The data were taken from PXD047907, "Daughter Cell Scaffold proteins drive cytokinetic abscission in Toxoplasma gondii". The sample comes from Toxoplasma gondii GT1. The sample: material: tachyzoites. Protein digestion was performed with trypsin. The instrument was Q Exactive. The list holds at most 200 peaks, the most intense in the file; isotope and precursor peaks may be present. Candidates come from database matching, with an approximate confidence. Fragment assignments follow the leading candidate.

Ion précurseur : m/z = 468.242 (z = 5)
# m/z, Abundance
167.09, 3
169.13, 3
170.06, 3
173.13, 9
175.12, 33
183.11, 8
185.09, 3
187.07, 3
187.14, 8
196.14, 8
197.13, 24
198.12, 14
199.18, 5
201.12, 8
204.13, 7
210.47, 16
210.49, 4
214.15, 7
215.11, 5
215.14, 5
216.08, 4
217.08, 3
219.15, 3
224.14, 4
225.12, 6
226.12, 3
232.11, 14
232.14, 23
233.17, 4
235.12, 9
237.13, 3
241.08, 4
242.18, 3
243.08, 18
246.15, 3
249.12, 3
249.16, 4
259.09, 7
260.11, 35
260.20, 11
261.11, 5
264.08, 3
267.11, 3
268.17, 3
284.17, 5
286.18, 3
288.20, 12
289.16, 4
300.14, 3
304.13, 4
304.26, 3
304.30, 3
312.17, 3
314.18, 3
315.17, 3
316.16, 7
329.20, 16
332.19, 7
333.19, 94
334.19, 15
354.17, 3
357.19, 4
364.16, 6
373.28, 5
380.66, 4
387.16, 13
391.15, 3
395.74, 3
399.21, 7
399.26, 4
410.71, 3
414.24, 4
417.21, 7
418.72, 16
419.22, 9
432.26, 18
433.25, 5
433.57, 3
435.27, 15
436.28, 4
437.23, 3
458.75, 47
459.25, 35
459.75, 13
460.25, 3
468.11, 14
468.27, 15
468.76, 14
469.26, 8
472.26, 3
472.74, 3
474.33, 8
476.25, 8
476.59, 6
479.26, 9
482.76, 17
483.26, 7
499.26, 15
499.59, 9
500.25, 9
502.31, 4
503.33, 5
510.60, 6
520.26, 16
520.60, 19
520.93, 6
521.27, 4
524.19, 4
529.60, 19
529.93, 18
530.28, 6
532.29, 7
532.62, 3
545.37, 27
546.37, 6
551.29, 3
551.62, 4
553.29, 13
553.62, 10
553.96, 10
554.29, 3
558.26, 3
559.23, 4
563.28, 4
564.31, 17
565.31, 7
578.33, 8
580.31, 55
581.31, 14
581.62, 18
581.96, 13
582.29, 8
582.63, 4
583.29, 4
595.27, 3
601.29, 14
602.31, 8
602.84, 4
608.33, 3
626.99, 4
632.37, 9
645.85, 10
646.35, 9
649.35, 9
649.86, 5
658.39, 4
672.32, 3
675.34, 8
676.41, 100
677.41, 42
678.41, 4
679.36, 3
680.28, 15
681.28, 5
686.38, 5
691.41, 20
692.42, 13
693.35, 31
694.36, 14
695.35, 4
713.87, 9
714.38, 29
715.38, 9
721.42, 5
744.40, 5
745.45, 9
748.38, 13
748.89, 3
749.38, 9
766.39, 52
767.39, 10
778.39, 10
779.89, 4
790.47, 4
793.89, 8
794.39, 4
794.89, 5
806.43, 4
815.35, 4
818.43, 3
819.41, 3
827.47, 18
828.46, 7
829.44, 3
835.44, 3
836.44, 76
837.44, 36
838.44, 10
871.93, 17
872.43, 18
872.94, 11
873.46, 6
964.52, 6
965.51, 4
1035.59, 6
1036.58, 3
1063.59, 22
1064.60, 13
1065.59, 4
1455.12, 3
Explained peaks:
175.12	y1
215.11	y2-NH3
232.14	y2
289.16	y5-H2O²⁺
315.17	y3-H2O
316.16	y3-NH3
333.19	y3
334.19	y3 iso1
364.16	PHE internal
387.16	b3
414.24	y4-H2O
432.26	y4
476.25	b12³⁺
476.59	b12³⁺ iso1
482.76	b8²⁺
483.26	b8²⁺ iso1
500.25	b4
524.19	PHEC[Carbamidomethyl] internal
529.60	b13³⁺
529.93	b13³⁺ iso1
532.29	b9²⁺
581.62	b15³⁺
581.96	b15³⁺ iso1
582.29	b15³⁺ iso2
582.63	b15³⁺ iso3
583.29	b5-H2O
601.29	b5
649.35	b11²⁺
680.28	PHEC[Carbamidomethyl]VG internal
681.28	PHEC[Carbamidomethyl]VG internal iso1
686.38	a6
713.87	b12²⁺
714.38	b6
715.38	b6 iso1
793.89	b13²⁺
794.39	b13²⁺ iso1
794.89	b13²⁺ iso2
827.47	b7
828.46	b7 iso1
871.93	b15²⁺
872.43	b15²⁺ iso1
872.94	b15²⁺ iso2
964.52	b8
1035.59	a9
1063.59	b9
1064.60	b9 iso1
1065.59	b9 iso2
Leading candidate: RDDLTIIHVPHEC[Carbamidomethyl]VGYVTGR (confident)
Modified residues: carbamidomethylation on C13
Molecular formula: C101H161N31O31S
Calculated mass: 2336.1695 Da
Explained intensity: 29%
Backbone bonds with an ion: 15 of 19
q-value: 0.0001
Taxon: Toxoplasma gondii
Measured neutral mass: 2336.174 Da
Order not shown by the fragments: R1-D3, P10-H11, V14-G15
Further peaks fit a co-eluting peptide: VC[Carbamidomethyl]MATLLK, charge 2, m/z 468.26; its peaks: b2 260.11, y2 260.20, y3 373.28, b3 391.15, y4 474.33, y6 676.41, y7 836.44